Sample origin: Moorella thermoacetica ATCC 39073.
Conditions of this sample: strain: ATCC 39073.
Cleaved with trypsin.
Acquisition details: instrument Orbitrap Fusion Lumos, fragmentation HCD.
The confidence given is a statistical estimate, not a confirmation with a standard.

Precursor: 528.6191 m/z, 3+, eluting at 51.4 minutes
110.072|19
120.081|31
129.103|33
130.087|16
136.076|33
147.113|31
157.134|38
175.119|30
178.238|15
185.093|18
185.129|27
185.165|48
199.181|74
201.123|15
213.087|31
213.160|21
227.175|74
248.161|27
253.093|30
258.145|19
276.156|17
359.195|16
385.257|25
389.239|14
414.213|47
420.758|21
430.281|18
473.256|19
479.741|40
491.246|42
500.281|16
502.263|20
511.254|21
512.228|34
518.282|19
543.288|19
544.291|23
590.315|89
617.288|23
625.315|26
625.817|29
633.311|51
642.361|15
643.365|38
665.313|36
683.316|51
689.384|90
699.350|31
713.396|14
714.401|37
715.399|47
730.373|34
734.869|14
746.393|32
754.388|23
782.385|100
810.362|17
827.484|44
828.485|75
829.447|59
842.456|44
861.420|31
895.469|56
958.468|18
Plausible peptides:
  YLHPGDVLVVNETK (confidence 0.99)
PTMs: none
Elemental formula: C72H114N18O22
Calculated monoisotopic mass: 1582.8355 Da
Bonds covered: 8 of 13
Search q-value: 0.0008
Precursor neutral mass: 1582.835 Da
Explained peaks:
110.072,immonium H
129.103,y1-H2O
130.087,y1-NH3
136.076,immonium Y
147.113,y1
248.161,y2
359.195,y3-H2O
414.213,b3
491.246,y4
590.315,y5
683.316,b6
689.384,y6
754.388,a7
782.385,b7
895.469,b8